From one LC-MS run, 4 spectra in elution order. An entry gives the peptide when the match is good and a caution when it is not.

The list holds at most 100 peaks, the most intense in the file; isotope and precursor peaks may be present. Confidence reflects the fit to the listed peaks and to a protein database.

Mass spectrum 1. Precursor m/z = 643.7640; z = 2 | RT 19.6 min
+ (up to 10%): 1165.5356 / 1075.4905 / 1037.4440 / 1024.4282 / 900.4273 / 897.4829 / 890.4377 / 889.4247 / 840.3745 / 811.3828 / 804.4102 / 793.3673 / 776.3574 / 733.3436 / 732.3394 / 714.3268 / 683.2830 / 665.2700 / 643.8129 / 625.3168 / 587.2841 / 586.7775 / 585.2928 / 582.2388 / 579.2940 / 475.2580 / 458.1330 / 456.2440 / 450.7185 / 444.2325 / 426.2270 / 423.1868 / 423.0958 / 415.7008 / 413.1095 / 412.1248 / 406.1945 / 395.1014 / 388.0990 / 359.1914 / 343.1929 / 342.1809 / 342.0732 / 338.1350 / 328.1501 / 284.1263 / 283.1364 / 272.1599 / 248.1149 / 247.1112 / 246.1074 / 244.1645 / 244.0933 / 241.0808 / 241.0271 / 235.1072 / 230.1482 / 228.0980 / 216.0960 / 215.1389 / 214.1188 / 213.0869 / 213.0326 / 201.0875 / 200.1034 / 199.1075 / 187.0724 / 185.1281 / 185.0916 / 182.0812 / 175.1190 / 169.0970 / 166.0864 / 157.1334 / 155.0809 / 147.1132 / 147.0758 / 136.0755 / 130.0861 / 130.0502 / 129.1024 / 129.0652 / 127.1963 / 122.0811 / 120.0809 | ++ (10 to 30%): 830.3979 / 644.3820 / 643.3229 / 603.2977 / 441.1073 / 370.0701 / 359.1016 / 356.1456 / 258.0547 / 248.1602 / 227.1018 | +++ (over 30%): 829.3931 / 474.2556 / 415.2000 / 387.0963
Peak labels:
129.1024	y1-H2O
130.0861	y1-NH3
147.1132	y1
169.0970	internal-AP
199.1075	internal-PE-CO
201.0875	internal-EA
227.1018	internal-PE
230.1482	y2-H2O
241.0271	b2-NH3
248.1602	y2
258.0547	b2
328.1501	internal-PET
338.1350	internal-PEE-H2O
356.1456	internal-PEE
359.1016	a3
359.1914	y3-H2O
370.0701	b3-NH3
387.0963	b3
388.0990	b3 M+1
406.1945	y7-H2O²⁺
415.2000	y7²⁺
415.7008	y7²⁺ M+1
441.1073	b4-NH3
450.7185	y8²⁺
456.2440	y4-H2O
458.1330	b4
474.2556	y4
475.2580	y4 M+1
582.2388	internal-PEEPE
585.2928	y5-H2O
603.2977	y5
683.2830	internal-PEEPET
714.3268	y6-H2O
732.3394	y6
733.3436	y6 M+1
811.3828	y7-H2O
829.3931	y7
830.3979	y7 M+1
900.4273	y8
Plausible peptides: {"C(cam)N(-nh3)EAPEEPETK": 0.75, "other": 0.25}

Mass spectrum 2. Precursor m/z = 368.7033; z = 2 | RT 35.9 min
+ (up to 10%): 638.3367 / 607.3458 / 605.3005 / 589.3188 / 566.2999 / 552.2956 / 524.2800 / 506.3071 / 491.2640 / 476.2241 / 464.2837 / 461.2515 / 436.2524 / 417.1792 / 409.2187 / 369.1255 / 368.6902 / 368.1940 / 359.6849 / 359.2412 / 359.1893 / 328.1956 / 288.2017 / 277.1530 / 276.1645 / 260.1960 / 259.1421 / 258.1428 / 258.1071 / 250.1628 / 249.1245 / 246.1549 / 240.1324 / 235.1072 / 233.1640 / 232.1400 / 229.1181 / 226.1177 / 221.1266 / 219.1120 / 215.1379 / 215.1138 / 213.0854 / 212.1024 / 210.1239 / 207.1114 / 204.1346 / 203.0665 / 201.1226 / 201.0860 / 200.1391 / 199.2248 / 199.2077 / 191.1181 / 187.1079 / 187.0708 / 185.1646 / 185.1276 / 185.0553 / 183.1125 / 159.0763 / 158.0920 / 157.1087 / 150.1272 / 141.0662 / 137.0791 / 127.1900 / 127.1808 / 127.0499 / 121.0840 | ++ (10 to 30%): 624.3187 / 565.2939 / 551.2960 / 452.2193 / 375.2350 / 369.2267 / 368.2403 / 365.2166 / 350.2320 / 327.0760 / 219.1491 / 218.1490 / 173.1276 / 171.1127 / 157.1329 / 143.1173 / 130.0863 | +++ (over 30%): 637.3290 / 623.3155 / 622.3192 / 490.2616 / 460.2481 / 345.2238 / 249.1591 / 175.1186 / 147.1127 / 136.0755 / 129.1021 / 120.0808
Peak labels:
120.0808	immonium F
121.0840	immonium F M+1
129.1021	y1-H2O
130.0863	y1-NH3
143.1173	a2
147.1127	y1
171.1127	b2
200.1391	y2-H2O
201.1226	y2-NH3
218.1490	y2
258.1071	internal-GEA
359.6849	parent-NH3²⁺
365.2166	y3
436.2524	y4
565.2939	y5
566.2999	y5 M+1
605.3005	y6-NH3
622.3192	y6
Plausible peptides: {"LGEAFAK isolated at M+1": 0.90}

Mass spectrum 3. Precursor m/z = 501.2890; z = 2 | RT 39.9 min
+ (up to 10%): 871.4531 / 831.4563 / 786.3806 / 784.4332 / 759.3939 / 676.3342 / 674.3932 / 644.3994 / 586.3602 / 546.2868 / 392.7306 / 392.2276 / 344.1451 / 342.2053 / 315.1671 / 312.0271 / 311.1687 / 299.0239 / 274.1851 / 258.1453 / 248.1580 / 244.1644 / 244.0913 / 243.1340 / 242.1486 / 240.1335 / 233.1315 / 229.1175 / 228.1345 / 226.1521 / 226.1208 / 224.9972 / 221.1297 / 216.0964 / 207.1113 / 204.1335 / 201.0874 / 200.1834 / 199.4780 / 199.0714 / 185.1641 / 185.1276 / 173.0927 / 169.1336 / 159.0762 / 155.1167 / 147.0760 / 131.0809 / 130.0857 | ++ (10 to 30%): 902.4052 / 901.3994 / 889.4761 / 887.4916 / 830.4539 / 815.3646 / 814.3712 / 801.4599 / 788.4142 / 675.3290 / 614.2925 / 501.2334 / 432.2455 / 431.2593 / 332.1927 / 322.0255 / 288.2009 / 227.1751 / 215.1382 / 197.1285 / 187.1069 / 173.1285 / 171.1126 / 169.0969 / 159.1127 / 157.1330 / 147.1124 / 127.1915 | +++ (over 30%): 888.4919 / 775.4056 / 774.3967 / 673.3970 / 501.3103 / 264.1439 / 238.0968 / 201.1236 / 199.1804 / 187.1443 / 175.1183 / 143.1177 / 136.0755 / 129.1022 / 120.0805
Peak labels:
129.1022	y1-H2O
130.0857	y1-NH3
147.1124	y1
187.1069	y2-NH3
199.1804	a2
200.1834	a2 M+1
204.1335	y2
227.1751	b2
315.1671	y3-NH3
332.1927	y3
344.1451	internal-VED
431.2593	y4
546.2868	y5
675.3290	y6
676.3342	y6 M+1
774.3967	y7
775.4056	y7 M+1
Plausible peptides: {"LIVEDVQGK isolated at M+1": 0.99}

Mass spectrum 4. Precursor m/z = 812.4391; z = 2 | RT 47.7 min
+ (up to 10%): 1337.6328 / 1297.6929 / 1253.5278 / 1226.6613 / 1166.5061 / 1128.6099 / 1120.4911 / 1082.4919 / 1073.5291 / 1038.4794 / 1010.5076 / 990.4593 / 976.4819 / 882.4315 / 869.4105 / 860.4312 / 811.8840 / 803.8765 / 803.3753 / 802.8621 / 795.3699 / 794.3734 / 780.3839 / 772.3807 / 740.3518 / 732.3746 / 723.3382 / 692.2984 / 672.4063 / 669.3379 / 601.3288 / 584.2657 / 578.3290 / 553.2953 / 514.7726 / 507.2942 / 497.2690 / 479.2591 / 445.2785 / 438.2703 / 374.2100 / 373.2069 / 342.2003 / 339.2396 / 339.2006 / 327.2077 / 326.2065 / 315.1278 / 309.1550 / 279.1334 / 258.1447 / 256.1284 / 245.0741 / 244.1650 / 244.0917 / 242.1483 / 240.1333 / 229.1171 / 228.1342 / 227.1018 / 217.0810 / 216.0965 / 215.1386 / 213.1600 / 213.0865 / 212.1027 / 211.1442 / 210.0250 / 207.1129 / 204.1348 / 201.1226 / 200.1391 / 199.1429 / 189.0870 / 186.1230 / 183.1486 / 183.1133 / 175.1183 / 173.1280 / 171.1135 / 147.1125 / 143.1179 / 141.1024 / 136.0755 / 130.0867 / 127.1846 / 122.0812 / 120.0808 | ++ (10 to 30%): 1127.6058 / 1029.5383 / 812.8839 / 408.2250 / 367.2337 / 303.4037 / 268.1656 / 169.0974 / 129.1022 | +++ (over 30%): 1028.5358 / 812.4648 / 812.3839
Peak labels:
129.1022	y1-H2O
130.0867	y1-NH3
147.1125	y1
200.1391	y2-H2O
201.1226	y2-NH3
212.1027	b3-H2O
228.1342	internal-GVA
240.1333	internal-APA
242.1483	internal-VAA
256.1284	internal-SAP
268.1656	internal-PAV
309.1550	b4-H2O
339.2006	internal-APAV
367.2337	internal-PAVV
445.2785	y5
479.2591	b6-H2O
497.2690	b6
514.7726	y11²⁺
578.3290	b7-H2O
584.2657	internal-PSGDNI
672.4063	y7
1010.5076	y11-H2O
1028.5358	y11
1029.5383	y11 M+1
1127.6058	y12
1128.6099	y12 M+1
1226.6613	y13
1297.6929	y14
Plausible peptides: {"ASAPAVVPSGDNIGVAAK": 0.90}

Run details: The peptides come from proteins digested with trypsin. MS/MS fragmentation: HCD.